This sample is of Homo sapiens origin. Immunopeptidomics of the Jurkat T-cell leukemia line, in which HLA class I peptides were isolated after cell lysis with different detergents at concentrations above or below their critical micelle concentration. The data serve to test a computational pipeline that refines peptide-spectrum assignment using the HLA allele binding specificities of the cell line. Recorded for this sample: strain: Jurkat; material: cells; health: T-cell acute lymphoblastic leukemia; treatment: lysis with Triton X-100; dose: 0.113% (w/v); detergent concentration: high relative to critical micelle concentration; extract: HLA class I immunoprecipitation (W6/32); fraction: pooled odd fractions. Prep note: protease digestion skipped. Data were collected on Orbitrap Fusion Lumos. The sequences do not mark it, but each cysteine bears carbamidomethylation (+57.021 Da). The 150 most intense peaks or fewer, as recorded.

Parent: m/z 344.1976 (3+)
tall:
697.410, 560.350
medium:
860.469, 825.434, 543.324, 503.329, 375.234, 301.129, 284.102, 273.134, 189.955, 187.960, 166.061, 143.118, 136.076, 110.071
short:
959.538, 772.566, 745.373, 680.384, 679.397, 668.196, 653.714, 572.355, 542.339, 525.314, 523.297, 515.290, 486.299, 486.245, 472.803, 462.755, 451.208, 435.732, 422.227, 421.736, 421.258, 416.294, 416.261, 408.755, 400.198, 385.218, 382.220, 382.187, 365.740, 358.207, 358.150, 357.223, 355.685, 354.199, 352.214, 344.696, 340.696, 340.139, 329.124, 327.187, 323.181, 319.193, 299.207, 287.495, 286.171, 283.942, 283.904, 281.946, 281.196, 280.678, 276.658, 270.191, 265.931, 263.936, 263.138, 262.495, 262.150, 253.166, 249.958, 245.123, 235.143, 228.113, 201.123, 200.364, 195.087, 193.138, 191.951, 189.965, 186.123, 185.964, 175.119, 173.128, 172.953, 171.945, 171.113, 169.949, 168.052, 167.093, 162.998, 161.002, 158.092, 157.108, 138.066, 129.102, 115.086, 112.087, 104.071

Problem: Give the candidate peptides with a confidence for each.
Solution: AVYHGKISR (confidence 99%)

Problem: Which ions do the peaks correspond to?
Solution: 175.12 = y_1+ | 262.15 = y_2+ | 375.23 = y_3+ | 503.33 = y_4+ | 560.35 = y_5+ | 280.68 = y_5++ | 697.41 = y_6+ | 860.47 = y_7+ | 287.50 = y_7+++ | 959.54 = y_8+ | 171.11 = b_2+ | 385.22 = b_7++ | 157.11 = y_1-H2O+ | 158.09 = y_1-NH3+ | 245.12 = y_2-NH3+ | 357.22 = y_3-H2O+ | 358.21 = y_3-NH3+ | 486.30 = y_4-NH3+ | 542.34 = y_5-H2O+ | 543.32 = y_5-NH3+ | 679.40 = y_6-H2O+ | 680.38 = y_6-NH3+ | 340.70 = y_6-NH3++ | 421.74 = y_7-H2O++ | 422.23 = y_7-NH3++ | 143.12 = a_2+ | 167.09 = internal HG-CO | 173.13 = internal IS-CO | 186.12 = internal GK | 195.09 = internal HG | 201.12 = internal IS | 235.14 = internal VY-CO | 263.14 = internal VY | 273.13 = internal YH-CO | 299.21 = internal GKI | 301.13 = internal YH | 323.18 = internal HGK | 358.15 = internal YHG | 400.20 = internal VYH | 486.25 = internal YHGK | 110.07 = imm H | 112.09 = imm R-NH3 | 136.08 = imm Y